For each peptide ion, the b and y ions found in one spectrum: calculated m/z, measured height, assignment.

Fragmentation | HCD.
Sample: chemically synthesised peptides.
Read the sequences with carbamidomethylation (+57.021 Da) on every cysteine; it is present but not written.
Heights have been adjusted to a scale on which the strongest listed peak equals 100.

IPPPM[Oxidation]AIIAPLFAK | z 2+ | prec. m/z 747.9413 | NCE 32
* 147.1128 -> 11 "y(1)"
* 211.1441 -> 34 "b(2)"
* 218.1499 -> 15 "y(2)"
* 308.1969 -> 4 "b(3)"
* 365.2183 -> 12 "y(3)"
* 478.3024 -> 2 "y(4)"
* 575.3552 -> 20 "y(5)"
* 594.3465 -> 25 "y(11)++"
* 623.3221 -> 4 "b(6)"
* 642.8729 -> 97 "y(12)++"
* 646.3923 -> 17 "y(6)"
* 691.3992 -> 100 "y(13)++"
* 736.4062 -> 5 "b(7)"
* 759.4763 -> 10 "y(7)"
* 849.4903 -> 3 "b(8)"
* 872.5604 -> 4 "y(8)"
* 920.5274 -> 14 "b(9)"
* 943.5975 -> 6 "y(9)"
* 1017.5801 -> 5 "b(10)"
* 1090.6329 -> 2 "y(10)"
* 1130.6642 -> 4 "b(11)"
* 1187.6857 -> 12 "y(11)"
* 1284.7384 -> 35 "y(12)"

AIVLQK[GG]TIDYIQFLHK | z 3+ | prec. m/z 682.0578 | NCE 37
* 147.1128 -> 19 "y(1)"
* 185.1284 -> 100 "b(2)"
* 284.1717 -> 46 "y(2)"
* 284.1969 -> 28 "b(3)"
* 397.2558 -> 20 "y(3)"
* 544.3242 -> 29 "y(4)"
* 639.3481 -> 4 "y(10)++"
* 672.3828 -> 35 "y(5)"
* 760.4170 -> 10 "y(11)++"
* 785.4669 -> 23 "y(6)"
* 824.4589 -> 5 "b(13)++"
* 930.5225 -> 4 "y(14)++"
* 948.5302 -> 30 "y(7)"
* 949.5303 -> 9 "b(15)++"
* 1063.5571 -> 39 "y(8)"
* 1176.6411 -> 18 "y(9)"
* 1277.6888 -> 32 "y(10)"
* 1519.8268 -> 6 "y(11)"

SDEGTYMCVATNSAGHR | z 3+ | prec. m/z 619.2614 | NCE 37
* 175.1190 -> 43 "y(1)"
* 203.0663 -> 53 "b(2)"
* 369.1993 -> 15 "y(3)"
* 440.2365 -> 18 "y(4)"
* 527.2685 -> 29 "y(5)"
* 641.3114 -> 24 "y(6)"
* 742.3591 -> 61 "y(7)"
* 813.3962 -> 100 "y(8)"
* 912.4646 -> 35 "y(9)"
* 1072.4952 -> 48 "y(10)"
* 1203.5358 -> 15 "y(11)"

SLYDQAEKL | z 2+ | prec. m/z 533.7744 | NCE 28
* 132.1019 -> 5 "y(1)"
* 201.1234 -> 34 "b(2)"
* 260.1969 -> 14 "y(2)"
* 364.1867 -> 3 "b(3)"
* 389.2395 -> 7 "y(3)"
* 433.7163 -> 11 "y(7)++"
* 460.2766 -> 9 "y(4)"
* 479.2137 -> 2 "b(4)"
* 490.2584 -> 2 "y(8)++"
* 588.3351 -> 12 "y(5)"
* 678.3093 -> 2 "b(6)"
* 703.3621 -> 33 "y(6)"
* 807.3519 -> 2 "b(7)"
* 866.4254 -> 100 "y(7)"
* 979.5095 -> 2 "y(8)"

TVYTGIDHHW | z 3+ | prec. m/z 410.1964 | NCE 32
* 201.1234 -> 49 "b(2)"
* 205.0972 -> 24 "y(1)"
* 342.1561 -> 99 "y(2)"
* 354.1666 -> 5 "y(5)++"
* 364.1867 -> 3 "b(3)"
* 382.6774 -> 24 "y(6)++"
* 433.2012 -> 40 "y(7)++"
* 479.2150 -> 50 "y(3)"
* 514.7328 -> 9 "y(8)++"
* 594.2419 -> 39 "y(4)"
* 707.3260 -> 13 "y(5)"
* 764.3475 -> 100 "y(6)"
* 865.3951 -> 63 "y(7)"
* 1028.4585 -> 4 "y(8)"

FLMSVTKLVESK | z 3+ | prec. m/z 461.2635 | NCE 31
* 147.1128 -> 11 "y(1)"
* 234.1448 -> 55 "y(2)"
* 261.1598 -> 33 "b(2)"
* 352.2211 -> 2 "y(6)++"
* 363.1874 -> 14 "y(3)"
* 392.2002 -> 1 "b(3)"
* 402.7449 -> 11 "y(7)++"
* 452.2791 -> 18 "y(8)++"
* 462.2558 -> 17 "y(4)"
* 479.2323 -> 1 "b(4)"
* 495.7951 -> 47 "y(9)++"
* 561.3154 -> 100 "y(10)++"
* 575.3399 -> 27 "y(5)"
* 617.8574 -> 31 "y(11)++"
* 703.4349 -> 22 "y(6)"
* 804.4825 -> 49 "y(7)"
* 807.4433 -> 1 "b(7)"
* 903.5510 -> 17 "y(8)"
* 990.5830 -> 40 "y(9)"
* 1121.6234 -> 2 "y(10)"

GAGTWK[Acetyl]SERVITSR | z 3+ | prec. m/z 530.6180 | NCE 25
* 129.0659 -> 11 "b(2)"
* 186.0873 -> 4 "b(3)"
* 287.1350 -> 8 "b(4)"
* 363.1987 -> 4 "y(3)"
* 366.2298 -> 2 "y(6)++"
* 430.7511 -> 3 "y(7)++"
* 473.2143 -> 1 "b(5)"
* 474.2671 -> 21 "y(8)++"
* 476.2827 -> 3 "y(4)"
* 508.2514 -> 2 "b(9)++"
* 557.7856 -> 2 "b(10)++"
* 559.3198 -> 37 "y(9)++"
* 575.3511 -> 2 "y(5)"
* 643.3198 -> 2 "b(6)"
* 652.3595 -> 85 "y(10)++"
* 702.8834 -> 20 "y(11)++"
* 731.3940 -> 100 "y(12)++"

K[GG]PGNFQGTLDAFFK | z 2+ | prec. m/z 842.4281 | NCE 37
* 147.1128 -> 91 "y(1)"
* 294.1812 -> 100 "y(2)"
* 340.1979 -> 41 "b(2)"
* 397.2194 -> 26 "b(3)"
* 441.2496 -> 35 "y(3)"
* 511.2623 -> 15 "b(4)"
* 512.2867 -> 48 "y(4)"
* 627.3137 -> 28 "y(5)"
* 658.3307 -> 24 "b(5)"
* 721.3591 -> 26 "y(13)++"
* 786.3893 -> 23 "b(6)"
* 898.4669 -> 54 "y(8)"
* 1173.5939 -> 25 "y(10)"
* 1344.6583 -> 20 "y(12)"
* 1441.7111 -> 29 "y(13)"

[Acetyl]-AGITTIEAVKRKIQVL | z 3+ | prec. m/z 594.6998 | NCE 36
* 132.1019 -> 5 "y(1)"
* 171.0764 -> 9 "b(2)"
* 231.1703 -> 3 "y(2)"
* 284.1605 -> 17 "b(3)"
* 359.2289 -> 4 "y(3)"
* 385.2082 -> 8 "b(4)"
* 492.3398 -> 1 "y(8)++"
* 527.8584 -> 8 "y(9)++"
* 592.3797 -> 16 "y(10)++"
* 600.4079 -> 2 "y(5)"
* 648.9218 -> 21 "y(11)++"
* 699.4456 -> 29 "y(12)++"
* 749.9694 -> 100 "y(13)++"
* 756.5090 -> 6 "y(6)"
* 806.5114 -> 3 "y(14)++"
* 835.0222 -> 15 "y(15)++"
* 884.6040 -> 8 "y(7)"
* 983.6724 -> 6 "y(8)"
* 1054.7095 -> 9 "y(9)"
* 1183.7521 -> 10 "y(10)"
* 1296.8362 -> 3 "y(11)"

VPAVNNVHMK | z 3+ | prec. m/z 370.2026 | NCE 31
* 147.1128 -> 29 "y(1)"
* 197.1284 -> 10 "b(2)"
* 208.1097 -> 8 "y(3)++"
* 257.6440 -> 5 "y(4)++"
* 268.1656 -> 27 "b(3)"
* 278.1533 -> 45 "y(2)"
* 314.6654 -> 2 "y(5)++"
* 371.6869 -> 6 "y(6)++"
* 415.2122 -> 100 "y(3)"
* 421.2211 -> 13 "y(7)++"
* 456.7396 -> 12 "y(8)++"
* 481.2769 -> 2 "b(5)"
* 505.2660 -> 5 "y(9)++"
* 514.2806 -> 22 "y(4)"
* 595.3198 -> 17 "b(6)"
* 628.3235 -> 24 "y(5)"
* 742.3665 -> 79 "y(6)"
* 841.4349 -> 25 "y(7)"
* 912.4720 -> 26 "y(8)"

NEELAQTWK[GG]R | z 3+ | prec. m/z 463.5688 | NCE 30
* 175.1190 -> 34 "y(1)"
* 209.1321 -> 2 "y(2)++"
* 244.0928 -> 37 "b(2)"
* 302.1717 -> 7 "y(3)++"
* 352.6956 -> 9 "y(4)++"
* 373.1354 -> 31 "b(3)"
* 416.7249 -> 6 "y(5)++"
* 417.2568 -> 52 "y(2)"
* 452.2434 -> 13 "y(6)++"
* 486.2195 -> 18 "b(4)"
* 508.7854 -> 8 "y(7)++"
* 557.2566 -> 12 "b(5)"
* 573.3067 -> 3 "y(8)++"
* 603.3362 -> 73 "y(3)"
* 637.8280 -> 4 "y(9)++"
* 704.3839 -> 100 "y(4)"
* 832.4424 -> 26 "y(5)"
* 903.4796 -> 24 "y(6)"
* 1016.5636 -> 2 "y(7)"

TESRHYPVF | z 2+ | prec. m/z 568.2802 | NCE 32
* 166.0863 -> 9 "y(1)"
* 231.0975 -> 3 "b(2)"
* 265.1547 -> 4 "y(2)"
* 306.1484 -> 4 "b(5)++"
* 362.2074 -> 24 "y(3)"
* 387.6801 -> 51 "b(6)++"
* 436.2065 -> 58 "b(7)++"
* 453.2350 -> 2 "y(7)++"
* 474.2307 -> 9 "b(4)"
* 485.7407 -> 36 "b(8)++"
* 525.2708 -> 5 "y(4)"
* 611.2896 -> 33 "b(5)"
* 774.3529 -> 100 "b(6)"
* 905.4628 -> 11 "y(7)"
* 970.4741 -> 5 "b(8)"

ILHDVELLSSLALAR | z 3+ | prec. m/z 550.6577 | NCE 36
* 175.1190 -> 24 "y(1)"
* 227.1754 -> 3 "b(2)"
* 246.1561 -> 11 "y(2)"
* 354.1898 -> 3 "b(6)++"
* 359.2401 -> 29 "y(3)"
* 364.2343 -> 12 "b(3)"
* 410.7318 -> 3 "b(7)++"
* 430.2773 -> 93 "y(4)"
* 467.2738 -> 1 "b(8)++"
* 479.2613 -> 20 "b(4)"
* 543.3613 -> 37 "y(5)"
* 578.3297 -> 21 "b(5)"
* 630.3933 -> 47 "y(6)"
* 707.3723 -> 88 "b(6)"
* 717.4254 -> 100 "y(7)"
* 820.4564 -> 62 "b(7)"
* 830.5094 -> 12 "y(8)"
* 933.5404 -> 9 "b(8)"

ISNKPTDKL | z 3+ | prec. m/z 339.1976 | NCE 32
* 132.1019 -> 25 "y(1)"
* 260.1969 -> 42 "y(2)"
* 351.2133 -> 8 "y(6)++"
* 375.2238 -> 25 "y(3)"
* 442.7455 -> 6 "b(8)++"
* 451.7507 -> 11 "y(8)++"
* 476.2715 -> 22 "y(4)"
* 573.3243 -> 100 "y(5)"
* 701.4192 -> 22 "y(6)"